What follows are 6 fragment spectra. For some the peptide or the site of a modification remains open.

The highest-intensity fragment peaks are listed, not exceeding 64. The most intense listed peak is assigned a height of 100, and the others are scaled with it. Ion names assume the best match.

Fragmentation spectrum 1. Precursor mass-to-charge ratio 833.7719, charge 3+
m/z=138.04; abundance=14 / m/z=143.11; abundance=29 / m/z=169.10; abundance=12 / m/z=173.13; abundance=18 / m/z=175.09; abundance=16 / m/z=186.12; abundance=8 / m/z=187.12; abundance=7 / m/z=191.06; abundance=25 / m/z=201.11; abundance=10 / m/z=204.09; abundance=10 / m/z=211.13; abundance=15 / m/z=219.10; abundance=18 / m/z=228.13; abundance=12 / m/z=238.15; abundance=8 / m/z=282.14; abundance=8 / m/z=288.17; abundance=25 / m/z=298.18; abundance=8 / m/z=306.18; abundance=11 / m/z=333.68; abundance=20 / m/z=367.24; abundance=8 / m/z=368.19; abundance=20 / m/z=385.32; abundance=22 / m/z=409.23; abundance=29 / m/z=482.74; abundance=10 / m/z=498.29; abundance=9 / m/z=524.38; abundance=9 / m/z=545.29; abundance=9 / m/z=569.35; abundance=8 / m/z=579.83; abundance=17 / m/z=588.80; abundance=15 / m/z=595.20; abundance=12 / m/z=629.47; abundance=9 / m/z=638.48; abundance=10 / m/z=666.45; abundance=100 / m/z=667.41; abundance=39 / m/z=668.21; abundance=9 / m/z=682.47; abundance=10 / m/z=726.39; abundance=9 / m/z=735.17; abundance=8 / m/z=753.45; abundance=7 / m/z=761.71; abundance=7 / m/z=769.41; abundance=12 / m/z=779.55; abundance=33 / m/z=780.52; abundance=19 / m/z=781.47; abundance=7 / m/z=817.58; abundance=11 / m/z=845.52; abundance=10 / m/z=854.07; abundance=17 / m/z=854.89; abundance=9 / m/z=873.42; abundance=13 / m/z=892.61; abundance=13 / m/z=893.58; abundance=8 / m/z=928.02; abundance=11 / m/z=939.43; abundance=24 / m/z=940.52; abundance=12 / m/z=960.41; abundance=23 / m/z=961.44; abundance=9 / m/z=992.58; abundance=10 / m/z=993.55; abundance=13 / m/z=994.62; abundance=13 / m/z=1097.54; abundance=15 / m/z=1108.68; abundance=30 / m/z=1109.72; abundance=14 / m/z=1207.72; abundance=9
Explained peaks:
y1 +R	175.09
y2 +L	288.17
y3 +P	385.32
y4 +L	498.29
y5 +A	569.35
y6 +P	666.45
y6 2+	333.68
y7 +L	779.55
y8 +L	892.61
y9 +T	993.55
y10 +D	1108.68
y11 +V	1207.72
b2 +AR	228.13
b6 2+	298.18
b7 +S	682.47
b8 +S	769.41
y3-H2O	367.24
b2-NH3	211.13
b10-H3PO4	939.43
b20-H2O 2+	992.58
b22-H2O 2+	1097.54
y6 isotope	667.41
y7 isotope	780.52
y8 isotope	893.58
b10-H3PO4 isotope	940.52
y10 isotope	1109.72
Sequences that fit:
#1 ARPAAQSSTS[Phospho]PASVDTLLPALPLR, tentative
#2 ARPAAQSSTSPAS[Phospho]VDTLLPALPLR, speculative
#3 ARPAAQSST[Phospho]SPASVDTLLPALPLR, speculative
The doubt is over which residue is modified.

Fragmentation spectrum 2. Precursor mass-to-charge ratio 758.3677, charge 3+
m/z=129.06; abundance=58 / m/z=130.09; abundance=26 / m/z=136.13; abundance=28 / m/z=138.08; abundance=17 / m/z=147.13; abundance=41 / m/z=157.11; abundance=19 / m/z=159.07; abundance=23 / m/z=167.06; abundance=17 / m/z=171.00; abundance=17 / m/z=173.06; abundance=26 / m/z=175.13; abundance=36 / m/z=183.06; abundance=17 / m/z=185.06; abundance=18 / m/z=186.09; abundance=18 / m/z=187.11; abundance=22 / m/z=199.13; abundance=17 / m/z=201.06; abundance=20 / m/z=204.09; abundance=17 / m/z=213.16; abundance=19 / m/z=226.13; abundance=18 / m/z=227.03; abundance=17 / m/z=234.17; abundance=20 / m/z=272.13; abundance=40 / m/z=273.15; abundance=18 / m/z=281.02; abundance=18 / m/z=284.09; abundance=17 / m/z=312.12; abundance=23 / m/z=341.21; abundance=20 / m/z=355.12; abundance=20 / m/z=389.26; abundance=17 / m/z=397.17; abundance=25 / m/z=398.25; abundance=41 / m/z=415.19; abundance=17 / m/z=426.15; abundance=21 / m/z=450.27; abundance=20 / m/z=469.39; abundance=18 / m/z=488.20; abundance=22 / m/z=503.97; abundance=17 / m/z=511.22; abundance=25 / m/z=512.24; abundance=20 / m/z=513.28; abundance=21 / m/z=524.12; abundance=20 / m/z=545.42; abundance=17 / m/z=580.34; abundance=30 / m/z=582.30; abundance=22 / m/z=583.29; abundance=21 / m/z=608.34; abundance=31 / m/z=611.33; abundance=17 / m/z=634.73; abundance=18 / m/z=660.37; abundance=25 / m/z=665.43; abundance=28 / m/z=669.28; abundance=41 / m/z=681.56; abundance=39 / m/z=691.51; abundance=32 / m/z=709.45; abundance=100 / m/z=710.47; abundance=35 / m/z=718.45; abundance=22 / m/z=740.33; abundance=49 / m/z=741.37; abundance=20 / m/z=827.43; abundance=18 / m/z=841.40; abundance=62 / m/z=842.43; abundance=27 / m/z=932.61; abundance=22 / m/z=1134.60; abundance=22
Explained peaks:
y1 +K	147.13
y2 +S	234.17
y3 +Y	397.17
y3 2+	199.13
y4 +N	511.22
y5 +A	582.30
y6 +S	669.28
y7 +A	740.33
y8 +T	841.40
b3 +LQR	398.25
b5 +PL	608.34
b6 +T	709.45
b6 2+	355.12
b12 2+	660.37
y1-H2O	129.06
b11-H2O	1134.60
b12-H3PO4 2+	611.33
b14-H3PO4 2+	718.45
a5	580.34
imm. Y	136.13
b6 isotope	710.47
y7 isotope	741.37
y8 isotope	842.43
Sequences that fit:
#1 LQRPLTPGSSDS[Phospho]LTASANYSK, speculative
#2 LQRPLTPGS[Phospho]SDSLTASANYSK, speculative
#3 LQRPLTPGSS[Phospho]DSLTASANYSK, speculative
The doubt is over which residue is modified.

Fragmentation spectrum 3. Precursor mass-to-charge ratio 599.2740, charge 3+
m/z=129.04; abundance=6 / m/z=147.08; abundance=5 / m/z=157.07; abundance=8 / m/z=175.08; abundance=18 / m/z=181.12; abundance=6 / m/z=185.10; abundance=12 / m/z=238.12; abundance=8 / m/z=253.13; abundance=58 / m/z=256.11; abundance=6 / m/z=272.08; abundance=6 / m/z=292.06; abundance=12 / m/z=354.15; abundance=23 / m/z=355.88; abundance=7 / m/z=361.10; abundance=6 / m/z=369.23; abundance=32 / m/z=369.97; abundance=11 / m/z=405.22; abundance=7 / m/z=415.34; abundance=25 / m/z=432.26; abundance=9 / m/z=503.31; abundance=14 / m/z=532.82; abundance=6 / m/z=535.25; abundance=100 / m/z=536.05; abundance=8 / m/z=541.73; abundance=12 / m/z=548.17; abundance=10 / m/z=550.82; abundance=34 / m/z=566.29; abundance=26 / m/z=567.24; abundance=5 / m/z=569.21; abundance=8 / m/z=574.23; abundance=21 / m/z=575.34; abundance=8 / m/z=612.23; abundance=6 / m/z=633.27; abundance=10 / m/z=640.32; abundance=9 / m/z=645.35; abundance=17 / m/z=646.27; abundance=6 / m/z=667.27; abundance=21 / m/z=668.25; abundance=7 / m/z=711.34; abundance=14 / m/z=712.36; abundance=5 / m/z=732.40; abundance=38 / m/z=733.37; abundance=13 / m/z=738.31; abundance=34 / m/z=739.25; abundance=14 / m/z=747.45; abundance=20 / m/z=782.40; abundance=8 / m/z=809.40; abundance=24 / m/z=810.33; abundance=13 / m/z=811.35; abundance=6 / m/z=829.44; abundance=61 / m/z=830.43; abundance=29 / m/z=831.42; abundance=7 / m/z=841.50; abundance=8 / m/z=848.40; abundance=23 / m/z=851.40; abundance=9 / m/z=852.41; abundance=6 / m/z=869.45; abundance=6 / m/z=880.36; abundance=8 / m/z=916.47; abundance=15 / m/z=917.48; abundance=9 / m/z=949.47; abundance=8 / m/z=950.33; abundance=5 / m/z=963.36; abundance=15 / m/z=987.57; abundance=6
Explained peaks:
y1 +R	175.08
y3 2+ +GE	181.12
y4 +A	432.26
y5 +A	503.31
y6 +A	574.23
y7 +A	645.35
y8 +S	732.40
y9 +P	829.44
y10 +S	916.47
y11 +A	987.57
b7	667.27
b8 +A	738.31
b8 2+	369.97
b9 +A	809.40
b9 2+	405.22
b10 +A	880.36
b12 2+ +SP	532.82
b14 2+ +SA	612.23
y1-H2O	157.07
b4-H3PO4	354.15
b7-H3PO4	569.21
b8-H3PO4	640.32
b9-H3PO4	711.34
b10-H3PO4	782.40
b11-H3PO4	869.45
a1	129.04
y6 isotope	575.34
y7 isotope	646.27
b7 isotope	668.25
b9-H3PO4 isotope	712.36
y8 isotope	733.37
b8 isotope	739.25
b9 isotope	810.33
y9 isotope	830.43
y10 isotope	917.48
Sequences that fit:
#1 RAS[Phospho]GSAGAAASPSAAAAGER, tentative
#2 RASGS[Phospho]AGAAASPSAAAAGER, tentative
The doubt is over which residue is modified.

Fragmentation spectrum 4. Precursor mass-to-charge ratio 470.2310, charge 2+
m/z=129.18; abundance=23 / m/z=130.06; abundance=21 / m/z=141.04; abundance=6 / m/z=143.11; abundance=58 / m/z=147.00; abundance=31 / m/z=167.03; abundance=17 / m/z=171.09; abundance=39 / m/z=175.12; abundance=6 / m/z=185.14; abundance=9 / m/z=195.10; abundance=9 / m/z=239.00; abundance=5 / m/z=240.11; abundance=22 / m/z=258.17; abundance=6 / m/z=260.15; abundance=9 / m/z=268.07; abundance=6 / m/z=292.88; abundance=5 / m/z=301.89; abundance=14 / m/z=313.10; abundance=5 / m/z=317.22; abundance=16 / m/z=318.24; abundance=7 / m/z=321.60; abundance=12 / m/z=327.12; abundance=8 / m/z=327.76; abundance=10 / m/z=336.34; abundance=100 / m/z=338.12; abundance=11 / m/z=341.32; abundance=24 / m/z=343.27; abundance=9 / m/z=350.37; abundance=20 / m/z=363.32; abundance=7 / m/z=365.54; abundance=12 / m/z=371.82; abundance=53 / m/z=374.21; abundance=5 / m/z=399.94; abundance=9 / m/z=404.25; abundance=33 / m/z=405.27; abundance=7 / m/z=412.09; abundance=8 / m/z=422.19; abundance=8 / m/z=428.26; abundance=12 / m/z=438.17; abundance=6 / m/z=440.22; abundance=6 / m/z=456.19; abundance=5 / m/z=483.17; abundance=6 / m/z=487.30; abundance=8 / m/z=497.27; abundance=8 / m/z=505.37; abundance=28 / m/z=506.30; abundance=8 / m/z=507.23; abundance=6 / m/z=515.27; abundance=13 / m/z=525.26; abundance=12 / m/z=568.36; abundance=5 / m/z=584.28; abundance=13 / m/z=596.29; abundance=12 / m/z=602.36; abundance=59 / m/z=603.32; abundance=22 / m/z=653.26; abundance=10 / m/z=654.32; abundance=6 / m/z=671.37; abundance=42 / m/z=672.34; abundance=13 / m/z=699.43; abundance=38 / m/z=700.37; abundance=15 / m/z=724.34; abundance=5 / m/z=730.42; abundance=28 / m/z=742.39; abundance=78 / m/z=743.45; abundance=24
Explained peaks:
y1 +K	147.00
y2 +L	260.15
y3 +G	317.22
y4 +S	404.25
y5 +T	505.37
y6 +P	602.36
y6 2+	301.89
b2 +VA	171.09
b3 +S[Phospho]	338.12
y1-H2O	129.18
y5-H2O	487.30
y7-H3PO4	671.37
y7-H3PO4 2+	336.34
y8-H3PO4	742.39
y8-H3PO4 2+	371.82
b3-H3PO4	240.11
b5-H3PO4	438.17
b6-H3PO4	525.26
a2	143.11
y4 isotope	405.27
y5 isotope	506.30
y6 isotope	603.32
y7-H3PO4 isotope	672.34
y8-H3PO4 isotope	743.45
Sequences that fit:
#1 VAS[Phospho]PTSGLK, firm

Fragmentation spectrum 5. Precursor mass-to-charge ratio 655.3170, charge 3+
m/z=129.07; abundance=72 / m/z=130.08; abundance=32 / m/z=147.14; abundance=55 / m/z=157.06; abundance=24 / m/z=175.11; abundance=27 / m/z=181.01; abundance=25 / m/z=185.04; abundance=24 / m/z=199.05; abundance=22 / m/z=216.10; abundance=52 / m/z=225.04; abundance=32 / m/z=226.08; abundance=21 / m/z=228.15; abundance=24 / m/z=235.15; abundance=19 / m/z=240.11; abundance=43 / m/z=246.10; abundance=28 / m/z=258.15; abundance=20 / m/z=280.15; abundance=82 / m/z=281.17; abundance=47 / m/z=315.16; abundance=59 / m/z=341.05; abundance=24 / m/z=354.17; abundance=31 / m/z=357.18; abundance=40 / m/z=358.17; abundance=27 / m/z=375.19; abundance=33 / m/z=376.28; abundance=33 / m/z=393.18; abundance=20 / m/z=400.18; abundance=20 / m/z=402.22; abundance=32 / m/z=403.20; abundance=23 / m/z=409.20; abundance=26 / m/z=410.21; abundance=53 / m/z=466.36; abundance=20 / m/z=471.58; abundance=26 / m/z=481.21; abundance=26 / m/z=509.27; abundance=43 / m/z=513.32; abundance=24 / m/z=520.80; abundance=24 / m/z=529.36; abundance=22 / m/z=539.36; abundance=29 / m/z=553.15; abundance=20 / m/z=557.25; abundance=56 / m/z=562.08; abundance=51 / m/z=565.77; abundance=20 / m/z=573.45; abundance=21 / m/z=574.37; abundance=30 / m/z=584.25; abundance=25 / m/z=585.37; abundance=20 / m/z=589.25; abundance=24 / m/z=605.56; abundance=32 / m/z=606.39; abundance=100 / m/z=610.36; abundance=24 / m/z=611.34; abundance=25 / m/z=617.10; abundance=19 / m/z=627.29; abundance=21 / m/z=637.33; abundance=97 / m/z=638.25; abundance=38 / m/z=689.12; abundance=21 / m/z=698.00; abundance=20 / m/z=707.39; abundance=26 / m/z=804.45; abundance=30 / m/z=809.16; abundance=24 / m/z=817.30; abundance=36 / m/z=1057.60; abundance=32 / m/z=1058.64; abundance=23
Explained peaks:
y1 +K	147.14
y3 +PA	315.16
y4 +S	402.22
y5 +H	539.36
y6 +A	610.36
y7 +P	707.39
b2 +SQ	216.10
y1-H2O	129.07
y14-H3PO4 2+	698.00
b2-NH3	199.05
Sequences that fit:
#1 SQQQLHSPALS[Phospho]PAHSPAK, good

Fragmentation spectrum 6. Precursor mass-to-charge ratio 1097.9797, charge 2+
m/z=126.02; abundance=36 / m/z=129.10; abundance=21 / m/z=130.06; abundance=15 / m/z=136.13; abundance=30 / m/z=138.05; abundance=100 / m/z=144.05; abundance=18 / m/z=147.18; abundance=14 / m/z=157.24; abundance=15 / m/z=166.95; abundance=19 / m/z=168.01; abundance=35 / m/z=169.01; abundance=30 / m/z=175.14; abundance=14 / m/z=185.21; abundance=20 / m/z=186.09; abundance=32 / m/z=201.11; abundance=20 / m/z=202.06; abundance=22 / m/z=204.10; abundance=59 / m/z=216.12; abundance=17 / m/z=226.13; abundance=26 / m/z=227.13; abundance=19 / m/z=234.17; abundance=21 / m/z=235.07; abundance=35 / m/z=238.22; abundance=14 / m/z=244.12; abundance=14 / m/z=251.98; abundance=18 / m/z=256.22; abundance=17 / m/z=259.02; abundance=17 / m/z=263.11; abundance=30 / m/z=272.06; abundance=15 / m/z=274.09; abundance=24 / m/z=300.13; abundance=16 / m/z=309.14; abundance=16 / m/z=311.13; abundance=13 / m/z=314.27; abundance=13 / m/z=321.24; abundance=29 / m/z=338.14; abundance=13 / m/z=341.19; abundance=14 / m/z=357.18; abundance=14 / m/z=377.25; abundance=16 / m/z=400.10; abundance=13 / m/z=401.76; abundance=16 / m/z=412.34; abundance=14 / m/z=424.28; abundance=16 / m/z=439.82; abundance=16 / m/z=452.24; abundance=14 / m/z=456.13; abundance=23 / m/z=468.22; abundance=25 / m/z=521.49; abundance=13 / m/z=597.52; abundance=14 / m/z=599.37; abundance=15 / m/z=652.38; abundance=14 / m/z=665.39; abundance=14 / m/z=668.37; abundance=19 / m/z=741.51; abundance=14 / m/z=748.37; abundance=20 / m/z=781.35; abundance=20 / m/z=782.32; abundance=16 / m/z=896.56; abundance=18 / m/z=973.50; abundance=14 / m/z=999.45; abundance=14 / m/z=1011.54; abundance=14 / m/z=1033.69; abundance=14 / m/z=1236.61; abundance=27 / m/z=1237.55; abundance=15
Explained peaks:
y1 +K	147.18
y2 +S	234.17
y3 +S	321.24
y4 +F	468.22
y6 +AE	668.37
y7 +L	781.35
y8 +D	896.56
y9 +D	1011.54
y11 +PQ	1236.61
b2 +VY	263.11
b3 +N	377.25
y1-H2O	129.10
y2-H2O	216.12
a2	235.07
imm. Y	136.13
y11 isotope	1237.55
Sequences that fit:
#1 VYNSSGAVT[Phospho]PQDDLAEFSSK, good
#2 VYNS[Phospho]SGAVTPQDDLAEFSSK, speculative
#3 VYNSS[Phospho]GAVTPQDDLAEFSSK, speculative
The doubt is over which residue is modified.

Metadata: Origin (species): Mus musculus. Acquisition was done on Orbitrap Fusion Lumos. Fragment tolerance: 0.5 m/z.